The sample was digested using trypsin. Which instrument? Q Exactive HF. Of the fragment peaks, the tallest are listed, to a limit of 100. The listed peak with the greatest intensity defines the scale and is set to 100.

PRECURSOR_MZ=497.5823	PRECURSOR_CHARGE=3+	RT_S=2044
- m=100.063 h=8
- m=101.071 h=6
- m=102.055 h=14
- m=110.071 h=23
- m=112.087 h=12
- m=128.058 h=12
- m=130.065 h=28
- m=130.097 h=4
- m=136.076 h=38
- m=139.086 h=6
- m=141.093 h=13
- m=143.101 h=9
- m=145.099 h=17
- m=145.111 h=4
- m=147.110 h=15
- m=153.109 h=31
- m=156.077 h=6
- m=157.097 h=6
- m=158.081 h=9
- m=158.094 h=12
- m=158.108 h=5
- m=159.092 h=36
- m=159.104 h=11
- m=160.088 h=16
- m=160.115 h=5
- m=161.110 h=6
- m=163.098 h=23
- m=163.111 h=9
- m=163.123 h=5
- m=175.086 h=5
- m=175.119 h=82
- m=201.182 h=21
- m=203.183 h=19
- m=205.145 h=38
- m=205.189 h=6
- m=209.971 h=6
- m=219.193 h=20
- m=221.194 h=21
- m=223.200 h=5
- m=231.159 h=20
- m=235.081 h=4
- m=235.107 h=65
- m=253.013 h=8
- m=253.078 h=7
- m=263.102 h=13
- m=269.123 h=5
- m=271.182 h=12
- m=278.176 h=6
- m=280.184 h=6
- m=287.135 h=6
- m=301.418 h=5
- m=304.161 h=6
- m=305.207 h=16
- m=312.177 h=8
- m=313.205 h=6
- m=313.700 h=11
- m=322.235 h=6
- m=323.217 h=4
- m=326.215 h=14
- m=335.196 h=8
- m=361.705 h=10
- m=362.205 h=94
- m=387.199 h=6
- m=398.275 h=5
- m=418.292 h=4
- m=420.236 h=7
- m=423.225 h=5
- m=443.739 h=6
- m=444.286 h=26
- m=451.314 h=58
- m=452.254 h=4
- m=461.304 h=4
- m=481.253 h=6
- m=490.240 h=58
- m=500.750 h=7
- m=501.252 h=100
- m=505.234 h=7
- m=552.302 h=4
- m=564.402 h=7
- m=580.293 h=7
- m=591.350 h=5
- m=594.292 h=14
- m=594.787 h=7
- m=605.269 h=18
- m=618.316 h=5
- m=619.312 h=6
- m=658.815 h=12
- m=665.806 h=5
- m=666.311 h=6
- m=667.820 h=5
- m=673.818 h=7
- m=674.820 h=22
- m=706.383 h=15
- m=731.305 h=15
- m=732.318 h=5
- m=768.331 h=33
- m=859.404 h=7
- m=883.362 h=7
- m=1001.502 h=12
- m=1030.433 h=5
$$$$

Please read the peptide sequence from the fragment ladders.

The precursor appears at m/z 497.5823 with charge 3+; its neutral mass is 1489.725 Da.

y series (read from the C-terminus; start 19.018, water plus a proton):
y1 175.119: +156.101 = R
y2 304.161: +129.042 = E
y3 490.240: +186.079 = W
y4 605.269: +115.029 = D
y5 768.331: +163.062 = Y
y6 883.362: +115.031 = D
y7 1030.433: +147.071 = F
Gap between the last y ion and the whole peptide (MH+): 460.30 = R with the terminal +304.21

Match = (+304.21)-RFDYDWER, mass (calc.) = 1489.726 Da.

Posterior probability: 99%
Peaks accounted for: 175.12 (y1 +R); 304.16 (y2 +E); 490.24 (y3 +W); 605.27 (y4 +D); 768.33 (y5 +Y); 883.36 (y6 +D); 1030.43 (y7 +F); 231.16 (b1^2 +(+304.21)-R); 362.21 (b3^2 +FD); 443.74 (b4^2 +Y); 1001.50 (b5 +D); 501.25 (b5^2); 594.29 (b6^2 +W); 658.82 (b7^2 +E); 158.09 (y1-NH3); 287.14 (y2-NH3); 591.35 (b2-NH3); 706.38 (b3-NH3); 102.06 (E immonium); 112.09 (R-NH3 immonium); 136.08 (Y immonium); 159.09 (W immonium)